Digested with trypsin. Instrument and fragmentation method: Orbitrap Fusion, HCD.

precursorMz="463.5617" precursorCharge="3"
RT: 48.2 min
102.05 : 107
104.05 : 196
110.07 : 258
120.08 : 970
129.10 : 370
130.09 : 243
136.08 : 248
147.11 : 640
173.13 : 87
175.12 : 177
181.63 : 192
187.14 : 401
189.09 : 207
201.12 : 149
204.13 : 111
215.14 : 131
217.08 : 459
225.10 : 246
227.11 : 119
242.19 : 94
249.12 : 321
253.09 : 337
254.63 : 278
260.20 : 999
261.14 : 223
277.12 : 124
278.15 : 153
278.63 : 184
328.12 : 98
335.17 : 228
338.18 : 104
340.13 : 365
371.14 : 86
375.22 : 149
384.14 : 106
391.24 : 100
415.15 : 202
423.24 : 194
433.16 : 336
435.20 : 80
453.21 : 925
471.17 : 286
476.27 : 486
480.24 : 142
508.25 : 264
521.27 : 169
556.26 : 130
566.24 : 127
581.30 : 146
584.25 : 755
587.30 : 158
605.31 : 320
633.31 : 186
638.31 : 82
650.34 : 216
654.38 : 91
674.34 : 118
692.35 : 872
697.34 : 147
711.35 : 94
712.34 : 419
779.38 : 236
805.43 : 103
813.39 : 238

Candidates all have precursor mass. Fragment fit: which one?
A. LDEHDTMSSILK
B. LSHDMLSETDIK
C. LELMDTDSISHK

LSHDMLSETDIK, candidate B.

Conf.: almost certain, 99%
Marked peaks: imm E = 102.05; imm M = 104.05; imm H = 110.07; y1-18 = 129.10; y1-17 = 130.09; y1 = 147.11; a2 = 173.13; SE-28 internal = 189.09; b2 = 201.12; SE internal = 217.08; SH internal = 225.10; b4^2 = 227.11; y2-18 = 242.19; HD internal = 253.09; y2 = 260.20; b3 = 338.18; SHD internal = 340.13; y3 = 375.22; HDM internal = 384.14; SETD internal = 433.16; b4-18 = 435.20; b4 = 453.21; SHDM internal = 471.17; y4 = 476.27; a5 = 556.26; b5-18 = 566.24; b5 = 584.25; y5-18 = 587.30; y5 = 605.31; y11^2 = 638.31; y6-18 = 674.34; y6 = 692.35; b6 = 697.34; y7 = 805.43
Probable co-eluting peptide: LTMTFEGK, charge 2, m/z 463.74; its peaks: y2 = 204.13; b2 = 215.14; y4 = 480.24; y5 = 581.30; y6 = 712.34; y7 = 813.39